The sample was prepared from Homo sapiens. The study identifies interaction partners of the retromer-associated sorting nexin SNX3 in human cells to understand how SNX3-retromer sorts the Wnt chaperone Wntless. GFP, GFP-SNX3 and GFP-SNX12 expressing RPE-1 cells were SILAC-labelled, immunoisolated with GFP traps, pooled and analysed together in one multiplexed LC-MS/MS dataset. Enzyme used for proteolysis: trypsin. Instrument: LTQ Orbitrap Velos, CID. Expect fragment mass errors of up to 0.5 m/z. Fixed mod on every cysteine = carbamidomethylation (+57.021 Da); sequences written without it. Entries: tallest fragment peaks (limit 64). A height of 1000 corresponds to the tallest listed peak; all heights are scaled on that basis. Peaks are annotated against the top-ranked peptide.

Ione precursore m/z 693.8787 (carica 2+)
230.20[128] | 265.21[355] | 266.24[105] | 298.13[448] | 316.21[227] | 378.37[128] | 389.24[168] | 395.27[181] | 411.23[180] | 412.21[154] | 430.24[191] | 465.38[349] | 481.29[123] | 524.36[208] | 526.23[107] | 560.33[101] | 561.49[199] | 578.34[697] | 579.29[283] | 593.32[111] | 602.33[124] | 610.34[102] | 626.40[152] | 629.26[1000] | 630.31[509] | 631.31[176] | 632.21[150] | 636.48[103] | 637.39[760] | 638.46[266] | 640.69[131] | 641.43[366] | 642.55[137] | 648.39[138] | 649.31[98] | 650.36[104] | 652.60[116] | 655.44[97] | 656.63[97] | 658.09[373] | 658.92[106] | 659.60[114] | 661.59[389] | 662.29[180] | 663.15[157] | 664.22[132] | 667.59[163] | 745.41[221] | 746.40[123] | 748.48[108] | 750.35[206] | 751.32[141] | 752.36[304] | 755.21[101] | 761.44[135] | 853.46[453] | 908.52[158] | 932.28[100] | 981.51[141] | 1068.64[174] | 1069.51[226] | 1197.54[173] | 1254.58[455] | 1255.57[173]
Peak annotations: 395.27 [y3 +ITR[+6.0201]], 524.36 [y4 +E], 637.39 [y5 +I], 752.36 [y6 +D], 853.46 [y7 +T], 981.51 [y8 +Q], 1068.64 [y9 +S], 1197.54 [y10 +E], 1254.58 [y11 +G], 750.35 [b7], 389.24 [b4-NH3], 638.46 [y5 M+1], 1255.57 [y11 M+1]
Likeliest peptide: K[+4.0251]GESQTDIEITR[+6.0201] (firm)
Calculated mass: 1385.7396 Da | Backbone bonds with an ion: 9 of 11